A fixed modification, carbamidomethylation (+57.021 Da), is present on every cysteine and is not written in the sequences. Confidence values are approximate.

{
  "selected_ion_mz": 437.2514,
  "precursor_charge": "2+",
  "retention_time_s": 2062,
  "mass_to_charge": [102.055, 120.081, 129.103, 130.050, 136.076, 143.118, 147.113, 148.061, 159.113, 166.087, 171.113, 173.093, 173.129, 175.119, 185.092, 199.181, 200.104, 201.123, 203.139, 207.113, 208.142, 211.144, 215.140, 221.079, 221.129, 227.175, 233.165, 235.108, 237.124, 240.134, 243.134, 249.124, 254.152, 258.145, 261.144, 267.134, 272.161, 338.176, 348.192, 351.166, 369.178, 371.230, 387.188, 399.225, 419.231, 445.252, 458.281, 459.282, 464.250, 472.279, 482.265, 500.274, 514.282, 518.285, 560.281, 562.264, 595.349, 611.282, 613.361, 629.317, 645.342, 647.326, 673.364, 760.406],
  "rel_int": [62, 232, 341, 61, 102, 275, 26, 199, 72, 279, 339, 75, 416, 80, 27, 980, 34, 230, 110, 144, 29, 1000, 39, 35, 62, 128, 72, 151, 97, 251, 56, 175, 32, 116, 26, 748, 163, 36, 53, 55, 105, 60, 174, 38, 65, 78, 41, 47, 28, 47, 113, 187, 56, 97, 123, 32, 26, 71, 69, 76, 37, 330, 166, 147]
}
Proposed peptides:
- LIEKELE [0.70]
- ILEKEIE [0.25]
Mass alone cannot separate the I and L versions.
Peak annotations for the first candidate: imm(E) (102.055) | y1-H2O (130.050) | y1 (148.061) | a2 (199.181) | b2 (227.175) | y2-H2O (243.134) | y2 (261.144) | int EKE-H2O (369.178) | int IEK (371.230) | int EKE (387.188) | y4-H2O (500.274) | y4 (518.285) | b5-H2O (595.349) | b5 (613.361) | y5-H2O (629.317) | y5 (647.326) | y6 (760.406)

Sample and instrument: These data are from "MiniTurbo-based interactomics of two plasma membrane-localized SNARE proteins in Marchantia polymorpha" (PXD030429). Species of origin: Marchantia polymorpha. The digest was prepared with trypsin. Precursors were fragmented using HCD; instrument: Q Exactive.